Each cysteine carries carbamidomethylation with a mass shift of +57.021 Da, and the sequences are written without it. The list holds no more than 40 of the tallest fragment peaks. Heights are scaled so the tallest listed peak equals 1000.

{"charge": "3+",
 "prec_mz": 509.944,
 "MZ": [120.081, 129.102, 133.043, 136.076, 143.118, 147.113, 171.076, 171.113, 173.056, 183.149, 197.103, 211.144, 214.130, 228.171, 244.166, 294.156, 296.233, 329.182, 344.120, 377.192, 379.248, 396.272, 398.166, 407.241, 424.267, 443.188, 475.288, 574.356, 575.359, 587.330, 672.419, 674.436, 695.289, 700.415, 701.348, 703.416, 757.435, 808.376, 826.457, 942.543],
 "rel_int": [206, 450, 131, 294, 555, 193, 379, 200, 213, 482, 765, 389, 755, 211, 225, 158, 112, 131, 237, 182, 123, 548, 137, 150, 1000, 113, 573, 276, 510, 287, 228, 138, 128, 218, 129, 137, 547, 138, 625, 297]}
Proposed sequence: AVASEQPAAPSKFPK
ID confidence: 0.90
Also possible: -
PTMs: none
Explained intensity: 20%
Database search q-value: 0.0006
Species: Brachypodium distachyon
Termini: one end was not made by the enzyme
Fragment annotation:
mz,ion
143.12,a2
129.10,y1-H2O
942.54,y9
244.17,y2
120.08,imm. F
171.11,b2
147.11,y1
808.38,b9-NH3
703.42,y6
329.18,b4

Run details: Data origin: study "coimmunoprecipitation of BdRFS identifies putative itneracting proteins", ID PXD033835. Species sampled: Brachypodium distachyon. The sample: material: leaf; health: healthy; extract: co-immunoprecipitation eluate, in-gel trypsin digest. Protein digestion was performed with trypsin. The spectra were recorded on Q Exactive HF. Multiply charged fragments may be listed at their singly charged m/z, since the data were charge-deconvoluted.